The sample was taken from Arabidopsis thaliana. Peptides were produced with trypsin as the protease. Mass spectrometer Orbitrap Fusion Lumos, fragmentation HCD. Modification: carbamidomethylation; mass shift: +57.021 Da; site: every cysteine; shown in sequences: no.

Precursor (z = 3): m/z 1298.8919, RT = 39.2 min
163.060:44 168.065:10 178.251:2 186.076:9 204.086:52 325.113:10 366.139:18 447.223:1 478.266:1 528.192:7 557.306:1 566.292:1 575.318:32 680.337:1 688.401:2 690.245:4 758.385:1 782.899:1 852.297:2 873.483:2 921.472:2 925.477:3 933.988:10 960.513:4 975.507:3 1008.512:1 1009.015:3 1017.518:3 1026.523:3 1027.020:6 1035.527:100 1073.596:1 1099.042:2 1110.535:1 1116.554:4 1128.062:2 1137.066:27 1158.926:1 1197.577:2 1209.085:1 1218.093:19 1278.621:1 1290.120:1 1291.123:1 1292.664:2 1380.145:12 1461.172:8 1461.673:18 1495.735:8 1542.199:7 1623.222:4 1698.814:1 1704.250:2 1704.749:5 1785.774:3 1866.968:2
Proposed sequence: LDLSHNN[Glycan:HexNAc2Hex10]LSGQIPPSFK with an M+1 precursor
Probability: 90%
Mods: an N-glycan of composition HexNAc2Hex10 on N7; Molecular formula: C159H257N25O86; Calculated mass: 3892.6505 Da; Backbone bonds with an ion: 8 of 16; Observed mass: 3893.654 Da (M+1 peak); Order not fixed by the main ion series: L1-H5, G10-Q11, P14-K17
Ion assignments: 168.065 is ox HexNAc-2H2O, 186.076 is ox HexNAc-H2O, 204.086 is ox HexNAc, 366.139 is ox HexHexNAc, 478.266 is y4, 528.192 is ox Hex2HexNAc, 557.306 is y5-18, 566.292 is b5, 575.318 is y5, 680.337 is b6, 688.401 is y6, 758.385 is Y2^3+, 873.483 is y8, 933.988 is Y0^2+, 960.513 is y9, 1035.527 is Y1^2+, 1073.596 is y10, 1137.066 is Y2^2+, 1218.093 is Y3^2+, 1292.664 is b12, 1380.145 is Y5^2+, 1866.968 is Y0